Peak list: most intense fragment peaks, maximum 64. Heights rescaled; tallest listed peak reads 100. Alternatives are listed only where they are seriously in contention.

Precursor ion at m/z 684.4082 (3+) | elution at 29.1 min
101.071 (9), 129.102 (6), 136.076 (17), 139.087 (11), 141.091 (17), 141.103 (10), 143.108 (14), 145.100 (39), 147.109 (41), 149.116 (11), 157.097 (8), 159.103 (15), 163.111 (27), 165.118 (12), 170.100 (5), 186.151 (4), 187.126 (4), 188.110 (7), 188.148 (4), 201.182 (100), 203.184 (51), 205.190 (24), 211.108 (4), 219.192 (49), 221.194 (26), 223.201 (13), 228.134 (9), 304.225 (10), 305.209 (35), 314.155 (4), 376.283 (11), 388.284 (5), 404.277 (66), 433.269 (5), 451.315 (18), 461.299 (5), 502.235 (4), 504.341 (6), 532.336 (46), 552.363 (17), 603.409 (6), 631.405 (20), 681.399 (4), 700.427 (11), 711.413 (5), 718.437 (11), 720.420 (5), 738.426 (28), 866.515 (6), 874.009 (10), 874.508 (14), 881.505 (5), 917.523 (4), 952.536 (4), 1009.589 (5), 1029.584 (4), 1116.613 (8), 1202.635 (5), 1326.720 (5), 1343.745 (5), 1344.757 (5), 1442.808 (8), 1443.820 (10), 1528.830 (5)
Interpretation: [iTRAQ8plex]-VQVSYK[iTRAQ8plex]GETK[iTRAQ8plex] (99%)
Chemical formula: C71[13C]21H155N22[15N]3O26; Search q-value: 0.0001; Measured neutral mass: 2050.203 Da; Residues whose order the peaks leave open: none
Matched peaks:
m/z 101.071: imm. Q
m/z 136.076: imm. Y
m/z 305.209: intact tag
m/z 376.283: a1
m/z 404.277: b1
m/z 451.315: y1
m/z 504.341: a2
m/z 532.336: b2
m/z 552.363: y2
m/z 603.409: a3
m/z 631.405: b3
m/z 681.399: y3
m/z 700.427: b4-H2O
m/z 718.437: b4
m/z 720.420: y4-H2O
m/z 738.426: y4
m/z 881.505: b5

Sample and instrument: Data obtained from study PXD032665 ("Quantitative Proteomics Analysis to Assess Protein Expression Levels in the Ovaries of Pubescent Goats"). Sample source (organism): Capra hircus. Experimental condition: strain: Anhui white goat; material: ovary; itraq mix: prepubertal and pubertal ovaries. Proteins were cut into peptides with trypsin. The instrument used was Q Exactive HF.